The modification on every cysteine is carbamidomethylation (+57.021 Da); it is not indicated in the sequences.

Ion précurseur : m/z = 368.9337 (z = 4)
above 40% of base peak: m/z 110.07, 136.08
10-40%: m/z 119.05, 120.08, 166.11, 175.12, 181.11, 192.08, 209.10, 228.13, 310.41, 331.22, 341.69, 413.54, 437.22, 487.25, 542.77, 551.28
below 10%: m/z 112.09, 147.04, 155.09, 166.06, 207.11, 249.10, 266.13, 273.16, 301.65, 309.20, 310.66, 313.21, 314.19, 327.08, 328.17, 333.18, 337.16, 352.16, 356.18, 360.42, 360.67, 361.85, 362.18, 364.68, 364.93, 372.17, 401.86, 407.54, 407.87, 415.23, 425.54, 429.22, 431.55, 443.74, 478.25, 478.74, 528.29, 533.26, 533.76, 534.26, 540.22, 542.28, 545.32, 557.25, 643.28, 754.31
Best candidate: YAHQSGFHVDRR - very high
PTMs: none
Chemical formula: C64H93N23O18
Theoretical neutral mass: 1471.7069 Da
Precursor error: -0.8 ppm
Intensity explained: 81%
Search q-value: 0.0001
Protein match: Isoleucine--tRNA ligase, cytoplasmic (Iars1, Q8BU30)
Protein positions: 71-82
Observed mass: 1471.706 Da
Residues whose order the peaks leave open: V9-D10
Matched peaks:
| m/z | ion |
|---|---|
| 110.07 | H immonium |
| 112.09 | R-NH3 immonium |
| 120.08 | F immonium |
| 136.08 | Y immonium |
| 166.11 | y2++ |
| 175.12 | y1+ |
| 181.11 | int(AH-CO) |
| 207.11 | a2+ |
| 209.10 | int(AH) |
| 228.13 | y5+++ |
| 266.13 | int(HQ) |
| 273.16 | y4++ |
| 310.41 | y10++++ |
| 310.66 | y10++++ iso1 |
| 313.21 | y2-H2O+ |
| 314.19 | y2-NH3+ |
| 328.17 | y11++++ |
| 331.22 | y2+ |
| 333.18 | y5-NH3++ |
| 337.16 | int(AHQ) |
| 341.69 | y5++ |
| 352.16 | int(HVD) |
| 364.68 | prec-NH3++++ |
| 364.93 | prec-NH3++++ iso1 |
| 372.17 | b3+ |
| 413.54 | y10+++ |
| 415.23 | y6++ |
| 429.22 | y3-NH3+ |
| 437.22 | y11+++ |
| 443.74 | y7++ |
| 478.25 | y8-H2O++ |
| 478.74 | y8-NH3++ |
| 487.25 | y8++ |
| 528.29 | y4-NH3+ |
| 542.28 | y9-H2O++ |
| 542.77 | y9-NH3++ |
| 545.32 | y4+ |
| 551.28 | y9++ |

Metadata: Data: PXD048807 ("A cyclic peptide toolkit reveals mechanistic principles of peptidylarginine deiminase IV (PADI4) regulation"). The sample comes from Mus musculus. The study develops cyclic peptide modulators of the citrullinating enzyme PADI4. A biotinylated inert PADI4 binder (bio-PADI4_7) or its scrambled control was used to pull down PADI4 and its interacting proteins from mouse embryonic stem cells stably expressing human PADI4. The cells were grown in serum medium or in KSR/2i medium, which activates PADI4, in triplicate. Sample details: strain: E14 mouse embryonic stem cells; material: cell lysate; genotype: stable expression of human PADI4; extract: cyclic peptide pull-down. The enzyme used for digestion was trypsin. Instrument = Q Exactive; fragmentation = HCD.